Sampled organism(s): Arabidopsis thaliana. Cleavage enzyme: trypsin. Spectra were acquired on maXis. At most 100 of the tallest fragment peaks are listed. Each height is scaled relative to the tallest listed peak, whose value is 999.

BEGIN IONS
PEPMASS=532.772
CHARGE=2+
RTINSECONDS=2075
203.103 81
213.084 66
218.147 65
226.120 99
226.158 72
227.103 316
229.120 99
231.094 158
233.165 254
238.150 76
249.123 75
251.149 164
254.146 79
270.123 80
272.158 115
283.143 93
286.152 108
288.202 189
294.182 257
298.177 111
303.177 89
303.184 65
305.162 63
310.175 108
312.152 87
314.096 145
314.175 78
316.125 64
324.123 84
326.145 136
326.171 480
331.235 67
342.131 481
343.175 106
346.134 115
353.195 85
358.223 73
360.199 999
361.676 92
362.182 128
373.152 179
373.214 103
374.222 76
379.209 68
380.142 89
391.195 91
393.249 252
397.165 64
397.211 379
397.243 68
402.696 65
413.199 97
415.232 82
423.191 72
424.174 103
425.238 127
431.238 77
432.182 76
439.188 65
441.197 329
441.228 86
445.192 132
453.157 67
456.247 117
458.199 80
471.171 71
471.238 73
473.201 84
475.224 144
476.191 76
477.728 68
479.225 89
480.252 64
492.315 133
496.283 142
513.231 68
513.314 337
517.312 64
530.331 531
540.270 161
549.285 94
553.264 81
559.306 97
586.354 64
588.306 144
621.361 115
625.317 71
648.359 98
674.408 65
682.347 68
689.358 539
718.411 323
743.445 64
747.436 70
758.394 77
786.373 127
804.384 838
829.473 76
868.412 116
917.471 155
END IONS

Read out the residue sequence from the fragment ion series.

Taking the precursor at m/z 532.772 with its charge of 2+, we get a neutral mass of 1063.529 Da.

y series read C-terminus first; origin at water plus a proton (19.018):
y2 303.177: +284.159 = possibly Q + R (order not shown)
y3 360.199: +57.022 = G
y4 475.224: +115.025 = D
y5 588.306: +113.082 = L/I
y6 689.358: +101.052 = T
y7 804.384: +115.026 = D
y8 917.471: +113.087 = L/I
From the final y ion to the full peptide (MH+): 147.07 = F

So far the sequence reads FLDTLDG[gap 284.159], with masses in place of the unread parts. L = Leu or Ile.

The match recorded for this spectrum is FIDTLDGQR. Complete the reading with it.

QR weighs 284.160, for the gap of 284.159.
Whole peptide: calculated 1063.530 Da, measured 1063.529.

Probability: 0.99
Labelled peaks:
a2: 233.165
y2-NH3: 286.152
y2: 303.177
y3-NH3: 343.175
y3: 360.199
y7++: 402.696
int. DTLD: 445.192
y4-NH3: 458.199
y4: 475.224
y5: 588.306
y6: 689.358
y7-H2O: 786.373
y7: 804.384
y8: 917.471